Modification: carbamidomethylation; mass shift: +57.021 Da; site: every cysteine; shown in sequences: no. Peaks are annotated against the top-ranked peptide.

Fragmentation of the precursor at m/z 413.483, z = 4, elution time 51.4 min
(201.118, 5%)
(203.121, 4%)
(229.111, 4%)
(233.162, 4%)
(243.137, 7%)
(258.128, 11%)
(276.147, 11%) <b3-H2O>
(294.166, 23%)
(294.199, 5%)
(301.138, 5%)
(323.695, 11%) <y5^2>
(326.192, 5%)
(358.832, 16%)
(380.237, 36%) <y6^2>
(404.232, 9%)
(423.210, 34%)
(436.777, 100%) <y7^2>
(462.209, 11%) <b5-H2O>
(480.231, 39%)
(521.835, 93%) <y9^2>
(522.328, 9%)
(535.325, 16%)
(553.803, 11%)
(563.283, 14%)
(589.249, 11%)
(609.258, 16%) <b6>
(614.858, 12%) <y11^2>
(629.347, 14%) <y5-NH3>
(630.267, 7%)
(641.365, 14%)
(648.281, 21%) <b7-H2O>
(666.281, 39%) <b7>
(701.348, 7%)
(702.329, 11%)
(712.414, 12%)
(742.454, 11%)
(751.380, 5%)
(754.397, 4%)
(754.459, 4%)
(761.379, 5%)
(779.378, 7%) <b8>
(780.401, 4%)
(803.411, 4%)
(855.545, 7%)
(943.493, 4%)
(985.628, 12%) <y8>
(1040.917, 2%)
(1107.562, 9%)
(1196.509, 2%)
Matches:
  HGVEGEGIILFRPAR, highly likely
Mods: none
Formula: C74H119N23O20
Calculated mass: 1649.9002 Da
Matched intensity: 53%
Observed mass: 1649.903 Da
Residues whose order the peaks leave open: H1-E4, G5-E6, F11-R15

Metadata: The sample was prepared from Oncorhynchus mykiss. Sample details: material: posterior intestinal mucosa; treatment: Yersinia ruckeri biotype 2 (A7959-11) bath exposure; time: 3 days post exposure; extract: FASP tryptic digest. Enzyme used for proteolysis: trypsin. Analysis was carried out on TripleTOF 5600.